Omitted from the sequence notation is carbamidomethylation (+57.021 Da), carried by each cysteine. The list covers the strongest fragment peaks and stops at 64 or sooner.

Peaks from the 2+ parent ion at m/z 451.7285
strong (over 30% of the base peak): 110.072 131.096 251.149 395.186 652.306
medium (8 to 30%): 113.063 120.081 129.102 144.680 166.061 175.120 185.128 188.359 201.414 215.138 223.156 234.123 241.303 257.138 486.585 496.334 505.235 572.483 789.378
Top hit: LHFESNR - almost certain, 98%
Mods: none
Mass error: +2.0 ppm
Explained intensity: 60%
Bond coverage: 4 of 6
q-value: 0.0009
Neutral mass: 901.442 Da
Annotation:
* 110.072 = immonium H
* 120.081 = immonium F
* 175.120 = y(1)
* 223.156 = a(2)
* 251.149 = b(2)
* 395.186 = y(6)++
* 505.235 = y(4)
* 652.306 = y(5)
* 789.378 = y(6)

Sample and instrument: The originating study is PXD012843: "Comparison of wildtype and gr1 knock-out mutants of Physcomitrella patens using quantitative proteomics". The material is from Physcomitrium patens. Sample details: material: protonema; treatment: high light; time: 1 h; mixed genotypes: wild type background (plastid roGFP2 sensor line) and gr1 knockout. The digesting enzyme was trypsin. Measured on Q Exactive (HCD).